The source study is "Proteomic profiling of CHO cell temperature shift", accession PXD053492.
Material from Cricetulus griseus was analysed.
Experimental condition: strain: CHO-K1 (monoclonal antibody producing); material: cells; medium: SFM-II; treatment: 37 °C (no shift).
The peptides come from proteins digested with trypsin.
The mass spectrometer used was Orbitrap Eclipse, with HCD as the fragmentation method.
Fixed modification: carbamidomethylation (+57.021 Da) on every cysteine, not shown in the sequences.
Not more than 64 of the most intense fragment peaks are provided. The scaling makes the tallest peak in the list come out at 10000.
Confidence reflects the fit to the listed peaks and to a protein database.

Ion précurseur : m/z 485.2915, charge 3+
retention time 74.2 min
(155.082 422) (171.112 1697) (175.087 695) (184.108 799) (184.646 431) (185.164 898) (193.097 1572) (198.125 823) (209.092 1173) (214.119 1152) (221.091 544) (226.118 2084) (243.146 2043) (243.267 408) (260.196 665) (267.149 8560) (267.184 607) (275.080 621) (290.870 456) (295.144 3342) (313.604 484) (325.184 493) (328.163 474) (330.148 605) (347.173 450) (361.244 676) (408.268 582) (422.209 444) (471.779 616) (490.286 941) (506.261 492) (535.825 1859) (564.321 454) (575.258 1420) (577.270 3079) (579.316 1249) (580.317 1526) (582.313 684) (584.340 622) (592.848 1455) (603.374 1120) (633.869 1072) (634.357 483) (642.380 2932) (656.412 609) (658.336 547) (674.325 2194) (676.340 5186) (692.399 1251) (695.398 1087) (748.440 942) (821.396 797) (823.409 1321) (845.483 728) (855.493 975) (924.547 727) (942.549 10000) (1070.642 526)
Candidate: GLVNKPELLELTK
Estimated confidence: 99%
Molecular formula: C66H116N16O20
Bond coverage: 7 of 12
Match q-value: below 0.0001
From protein: Arpin (LOC100753100, A0A8C2MW47)
Residues the ladder does not order: G1-L2, P6-L8, L11-K13
Matched peaks: 942.549 [y8], 642.380 [y11^2+], 535.825 [y9^2+], 171.112 [b2], 592.848 [y10^2+], 603.374 [y5], 695.398 [PELLEL internal], 633.869 [y11-NH3^2+], 490.286 [y4], 582.313 [PELLE internal], 361.244 [y3], 471.779 [y8^2+], 1070.642 [y9]